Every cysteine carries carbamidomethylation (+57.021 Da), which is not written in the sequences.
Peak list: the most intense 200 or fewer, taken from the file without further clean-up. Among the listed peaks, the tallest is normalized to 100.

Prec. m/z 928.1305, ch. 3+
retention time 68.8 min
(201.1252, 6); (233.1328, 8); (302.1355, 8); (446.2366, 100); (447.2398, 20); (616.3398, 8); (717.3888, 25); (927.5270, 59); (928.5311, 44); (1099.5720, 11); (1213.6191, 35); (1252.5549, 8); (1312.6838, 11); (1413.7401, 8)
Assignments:
y4 446.24
y12 1213.62
y7 717.39
y4 isotope 447.24
y13 1312.68
y11 1099.57
b12-H2O 1252.55
y6 616.34
a2 233.13
y14 1413.74
internal VT 201.13
Proposed peptide: M[Oxidation]LNGLHDVTDGTVTVNGDPITGIPSSR
Conf.: 90%
Could also be: n/a
Modifications: oxidation on M1 | Molecular formula: C116H192N34O43S | Bonds covered: 7 of 26 | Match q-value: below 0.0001 | Neutral mass: 2781.370 Da

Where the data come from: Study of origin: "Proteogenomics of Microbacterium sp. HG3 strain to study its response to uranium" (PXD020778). The sample derives from Microbacterium sp. Experimental condition: strain: HG3. Proteolytic enzyme: trypsin. Instrument of acquisition: Q Exactive HF.